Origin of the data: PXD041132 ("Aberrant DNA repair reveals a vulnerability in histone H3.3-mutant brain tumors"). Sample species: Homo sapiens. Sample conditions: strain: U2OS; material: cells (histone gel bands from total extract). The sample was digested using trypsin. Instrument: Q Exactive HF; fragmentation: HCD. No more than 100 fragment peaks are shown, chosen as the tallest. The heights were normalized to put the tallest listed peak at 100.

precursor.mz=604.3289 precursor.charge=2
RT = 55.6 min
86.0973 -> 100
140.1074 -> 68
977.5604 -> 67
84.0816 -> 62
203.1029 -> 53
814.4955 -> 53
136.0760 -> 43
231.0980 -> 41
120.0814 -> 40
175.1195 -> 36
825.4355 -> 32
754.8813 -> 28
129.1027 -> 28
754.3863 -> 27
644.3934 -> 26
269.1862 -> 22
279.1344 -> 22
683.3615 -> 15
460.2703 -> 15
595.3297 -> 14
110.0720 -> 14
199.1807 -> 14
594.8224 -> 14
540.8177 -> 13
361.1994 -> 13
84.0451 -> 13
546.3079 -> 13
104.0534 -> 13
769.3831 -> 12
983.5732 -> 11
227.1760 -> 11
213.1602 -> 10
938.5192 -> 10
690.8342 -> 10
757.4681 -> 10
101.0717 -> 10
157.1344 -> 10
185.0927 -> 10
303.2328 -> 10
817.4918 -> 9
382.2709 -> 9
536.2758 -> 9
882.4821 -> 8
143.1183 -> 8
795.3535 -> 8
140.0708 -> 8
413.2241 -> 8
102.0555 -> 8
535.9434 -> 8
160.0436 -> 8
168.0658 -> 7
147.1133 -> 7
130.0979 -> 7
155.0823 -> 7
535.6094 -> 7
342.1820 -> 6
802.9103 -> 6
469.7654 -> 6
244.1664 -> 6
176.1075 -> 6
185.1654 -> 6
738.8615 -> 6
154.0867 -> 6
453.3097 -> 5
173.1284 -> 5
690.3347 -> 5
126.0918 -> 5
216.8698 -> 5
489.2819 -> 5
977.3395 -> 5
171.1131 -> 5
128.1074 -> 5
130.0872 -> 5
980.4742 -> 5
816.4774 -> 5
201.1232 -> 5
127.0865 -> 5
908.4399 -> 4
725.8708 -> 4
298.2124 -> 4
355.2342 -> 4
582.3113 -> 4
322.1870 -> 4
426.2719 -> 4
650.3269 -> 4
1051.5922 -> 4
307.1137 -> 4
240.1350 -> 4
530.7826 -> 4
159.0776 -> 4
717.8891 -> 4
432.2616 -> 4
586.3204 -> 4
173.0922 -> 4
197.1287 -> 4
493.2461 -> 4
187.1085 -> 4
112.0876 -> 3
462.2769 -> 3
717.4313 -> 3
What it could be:
1. TEYGLK[+56.0262]VWR 0.90
Elemental formula: C57H86N14O15; Backbone bonds with an ion: 7 of 8; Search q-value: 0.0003; Precursor neutral mass: 1206.643 Da; Residues the ladder does not order: T1-E2
Fragment ions: 175.1195 [y1]; 361.1994 [y2]; 460.2703 [y3]; 644.3934 [y4]; 757.4681 [y5]; 814.4955 [y6]; 977.5604 [y7]; 489.2819 [y7²⁺]; 231.0980 [b2]; 203.1029 [a2]; 595.3297 [prec-H2O²⁺]; 355.2342 [internal GLK[+56.0262]]; 84.0451 [imm E-H2O]; 86.0973 [imm L/I]; 102.0555 [imm E]; 112.0876 [imm R-NH3]; 136.0760 [imm Y]